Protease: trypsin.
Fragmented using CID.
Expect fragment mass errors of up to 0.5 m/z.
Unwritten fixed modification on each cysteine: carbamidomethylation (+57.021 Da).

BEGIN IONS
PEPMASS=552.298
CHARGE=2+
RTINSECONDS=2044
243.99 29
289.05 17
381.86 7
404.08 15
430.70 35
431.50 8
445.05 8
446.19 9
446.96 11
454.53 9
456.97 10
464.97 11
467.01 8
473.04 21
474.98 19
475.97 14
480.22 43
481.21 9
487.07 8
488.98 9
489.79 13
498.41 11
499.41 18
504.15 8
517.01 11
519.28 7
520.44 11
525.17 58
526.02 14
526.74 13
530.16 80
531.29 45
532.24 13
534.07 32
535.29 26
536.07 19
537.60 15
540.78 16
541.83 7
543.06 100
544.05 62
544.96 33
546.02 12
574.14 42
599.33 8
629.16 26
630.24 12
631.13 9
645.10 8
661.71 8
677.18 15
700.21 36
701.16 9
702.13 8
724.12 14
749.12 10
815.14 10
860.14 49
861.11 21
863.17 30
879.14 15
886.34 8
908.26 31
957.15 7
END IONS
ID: SGVCAVGALAAK, 0.99
Modified residues: only the fixed ones
Elemental formula: C46H82N14O15S
Calculated monoisotopic mass: 1102.5805 Da
Explained intensity: 46%
Backbone bonds with an ion: 9 of 11
Annotated peaks:
289.05	y3 +AAK
473.04	y5 +AL
530.16	y6 +G
629.16	y7 +V
700.21	y8 +A
860.14	y9 +C
430.70	y9 2+
480.22	y10 2+ +V
243.99	b3 +SGV
404.08	b4 +C
474.98	b5 +A
574.14	b6 +V
815.14	b9 +GAL
886.34	b10 +A
957.15	b11 +A
456.97	b5-H2O
446.96	a5
543.06	p-H2O 2+
630.24	y7 13C
701.16	y8 13C
861.11	y9 13C